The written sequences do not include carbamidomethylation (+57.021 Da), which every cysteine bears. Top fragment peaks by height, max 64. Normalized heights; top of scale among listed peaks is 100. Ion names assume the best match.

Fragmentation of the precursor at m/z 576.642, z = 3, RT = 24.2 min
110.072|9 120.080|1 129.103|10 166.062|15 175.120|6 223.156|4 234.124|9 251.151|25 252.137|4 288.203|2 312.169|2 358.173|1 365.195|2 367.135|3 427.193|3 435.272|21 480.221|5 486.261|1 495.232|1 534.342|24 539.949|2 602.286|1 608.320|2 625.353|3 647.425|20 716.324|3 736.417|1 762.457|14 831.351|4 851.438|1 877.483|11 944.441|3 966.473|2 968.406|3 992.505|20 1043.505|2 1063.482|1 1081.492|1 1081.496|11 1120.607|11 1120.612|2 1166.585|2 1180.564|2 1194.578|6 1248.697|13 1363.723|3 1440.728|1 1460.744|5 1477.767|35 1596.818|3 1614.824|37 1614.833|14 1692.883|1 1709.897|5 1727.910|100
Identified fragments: y1 at 175.120, y2 at 288.203, y3 at 435.272, y4 at 534.342, y5 at 647.425, y6 at 762.457, y7 at 877.483, y8 at 992.505, y9 at 1120.607, y10 at 1248.697, y11 at 1363.723, y12 at 1477.767, y13 at 1614.824, b2 at 251.151, b3 at 365.195, b4 at 480.221, b5 at 608.320, b6 at 736.417, b7 at 851.438, b8 at 966.473, b9 at 1081.492, b10 at 1194.578, b12 at 1440.728, y12-NH3 at 1460.744, y13-H2O at 1596.818, b9-H2O at 1063.482, a2 at 223.156, a10 at 1166.585, precursor at 1727.910, int NDK at 358.173, int HND at 367.135, int HNDK at 495.232, immonium H at 110.072, immonium F at 120.080
Top hit: IHNDKKDDDLVFIR (0.99)
Monoisotopic mass: 1726.9002 Da
Cleavages seen: 13 of 13
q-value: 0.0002
From protein: Cystatin Hv-CPI6 (E5676_scaffold836G00250, A0A5A7SX36)
Organism: Cucumis melo

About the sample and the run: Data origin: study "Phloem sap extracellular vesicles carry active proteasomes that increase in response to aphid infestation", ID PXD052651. Taxon: Cucumis melo var. momordica. Proteins were cut into peptides with trypsin. Data acquired on TripleTOF 5600.